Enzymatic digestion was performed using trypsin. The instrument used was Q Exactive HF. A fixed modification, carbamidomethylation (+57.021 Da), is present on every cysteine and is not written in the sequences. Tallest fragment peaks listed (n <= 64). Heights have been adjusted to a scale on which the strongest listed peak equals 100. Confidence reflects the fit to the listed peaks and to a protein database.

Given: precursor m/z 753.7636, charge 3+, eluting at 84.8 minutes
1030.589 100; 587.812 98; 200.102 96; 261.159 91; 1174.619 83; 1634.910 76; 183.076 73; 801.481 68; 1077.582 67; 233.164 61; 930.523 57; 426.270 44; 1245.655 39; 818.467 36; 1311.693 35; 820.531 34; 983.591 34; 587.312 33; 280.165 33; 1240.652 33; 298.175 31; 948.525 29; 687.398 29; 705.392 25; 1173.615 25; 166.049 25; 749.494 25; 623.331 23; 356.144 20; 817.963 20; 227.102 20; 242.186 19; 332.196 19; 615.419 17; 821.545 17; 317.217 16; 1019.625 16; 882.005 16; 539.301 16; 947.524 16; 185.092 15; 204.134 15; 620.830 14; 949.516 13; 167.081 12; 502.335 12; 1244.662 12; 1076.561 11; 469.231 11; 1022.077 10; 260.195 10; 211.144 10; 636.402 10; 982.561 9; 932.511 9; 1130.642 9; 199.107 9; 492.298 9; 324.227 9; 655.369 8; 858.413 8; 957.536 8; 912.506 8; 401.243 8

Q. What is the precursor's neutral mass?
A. 2258.269 Da, obtained as 3 × (m/z − 1.00728).

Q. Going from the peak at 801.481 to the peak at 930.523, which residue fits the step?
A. The separation is 129.042, consistent with glutamate (E) at residue mass 129.043.

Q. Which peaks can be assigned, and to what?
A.
260.195	y2 +LK
502.335	y4 +NK
615.419	y5 +L
801.481	y7 +GE
401.243	y7^2+
930.523	y8 +E
1077.582	y9 +F
539.301	y9^2+
1240.652	y10 +Y
620.830	y10^2+
1311.693	y11 +A
1634.910	y14 +PLI
817.963	y14^2+
882.005	y15^2+ +K
1030.589	y18^2+ +PSL
687.398	y18^3+
200.102	b2 +AQ
1019.625	b10
242.186	y2-H2O
912.506	y8-H2O
1022.077	y18-NH3^2+
183.076	b2-NH3
705.392	b7-NH3
818.467	b8-NH3
167.081	internal PS-H2O
185.092	internal PS
211.144	internal PL
280.165	internal PSL-H2O
298.175	internal PSL
324.227	internal PLI
426.270	internal PSLK
636.402	internal PSLKPL

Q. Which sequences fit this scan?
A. AQPSLKPLIAYFEGELNKLK - 99%